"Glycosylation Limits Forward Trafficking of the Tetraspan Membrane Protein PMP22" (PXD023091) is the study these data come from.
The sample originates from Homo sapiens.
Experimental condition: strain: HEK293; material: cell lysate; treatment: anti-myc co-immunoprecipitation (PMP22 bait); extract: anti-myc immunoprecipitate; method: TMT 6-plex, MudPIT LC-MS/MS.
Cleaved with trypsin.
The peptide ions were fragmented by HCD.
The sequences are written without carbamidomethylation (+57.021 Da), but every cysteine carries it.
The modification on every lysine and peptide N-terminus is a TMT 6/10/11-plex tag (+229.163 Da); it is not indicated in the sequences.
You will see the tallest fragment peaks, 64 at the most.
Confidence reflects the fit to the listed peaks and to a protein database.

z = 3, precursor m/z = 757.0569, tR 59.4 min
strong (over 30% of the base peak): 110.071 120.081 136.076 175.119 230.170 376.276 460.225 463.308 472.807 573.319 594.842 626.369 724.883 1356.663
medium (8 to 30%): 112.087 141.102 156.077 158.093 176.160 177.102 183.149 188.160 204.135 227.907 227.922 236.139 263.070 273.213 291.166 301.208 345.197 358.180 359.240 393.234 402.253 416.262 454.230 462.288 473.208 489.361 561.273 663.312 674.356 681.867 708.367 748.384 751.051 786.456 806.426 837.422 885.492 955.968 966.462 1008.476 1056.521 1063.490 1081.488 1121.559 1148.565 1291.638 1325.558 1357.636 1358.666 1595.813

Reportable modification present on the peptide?
No, there is none to report.

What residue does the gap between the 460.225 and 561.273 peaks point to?
gap=101.048; residue=threonine (T); residue mass=101.048

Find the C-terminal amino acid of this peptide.
It is arginine (R).

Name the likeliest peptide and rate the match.
DDTIYEDEDVKEAIR
Confidence: 99%

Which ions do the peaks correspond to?
- cleaved tag, 230.170
- y1, 175.119
- immonium Y, 136.076
- y8^2+, 594.842
- y6^2+, 472.807
- b2, 460.225
- b3, 561.273
- b4, 674.356
- b1, 345.197
- b9, 1325.558
- b7, 1081.488
- y3, 359.240
- y10-NH3^2+, 708.367
- b5, 837.422
- y11, 1595.813
- precursor-H2O^3+, 751.051
- y1-NH3, 158.093
- b12^2+, 955.968
- immonium R-NH3, 112.087
- b6, 966.462

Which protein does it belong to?
Cytochrome b-c1 complex subunit 7 (UQCRB, P14927), residues 35 to 49.